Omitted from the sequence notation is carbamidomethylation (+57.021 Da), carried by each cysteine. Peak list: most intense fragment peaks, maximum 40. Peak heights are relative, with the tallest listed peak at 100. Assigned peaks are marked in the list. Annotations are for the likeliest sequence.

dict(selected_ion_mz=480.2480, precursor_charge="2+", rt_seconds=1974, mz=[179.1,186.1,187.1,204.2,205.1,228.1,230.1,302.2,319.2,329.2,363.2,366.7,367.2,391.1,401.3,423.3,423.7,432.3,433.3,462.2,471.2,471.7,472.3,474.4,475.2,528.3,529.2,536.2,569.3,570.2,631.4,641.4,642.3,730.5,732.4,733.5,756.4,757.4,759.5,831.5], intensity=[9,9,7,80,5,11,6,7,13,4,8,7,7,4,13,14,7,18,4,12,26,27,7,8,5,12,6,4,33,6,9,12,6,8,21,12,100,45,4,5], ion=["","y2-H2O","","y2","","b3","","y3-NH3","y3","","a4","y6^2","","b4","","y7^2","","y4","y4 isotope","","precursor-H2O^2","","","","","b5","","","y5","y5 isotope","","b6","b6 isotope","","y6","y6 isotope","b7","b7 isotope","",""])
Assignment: GGLYHIDGK, high
Elemental formula: C43H66N12O13
Calculated mass: 958.4872 Da
Intensity explained: 75%
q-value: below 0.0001
Protein: Uncharacterized protein (AB1Y20_017023, A0AB34IB99)
Position in protein: 185-193
Stretches of unproven order: G8-K9

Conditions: The sample was taken from Prymnesium parvum. Recorded for this sample: strain: 12B1; material: lyophilized cell pellet; extract: tryptic peptides (urea/SDS lysate). The proteins had been digested by trypsin. Spectra from Orbitrap Fusion, fragmentation method CID. Fragment tolerance: 0.5 m/z.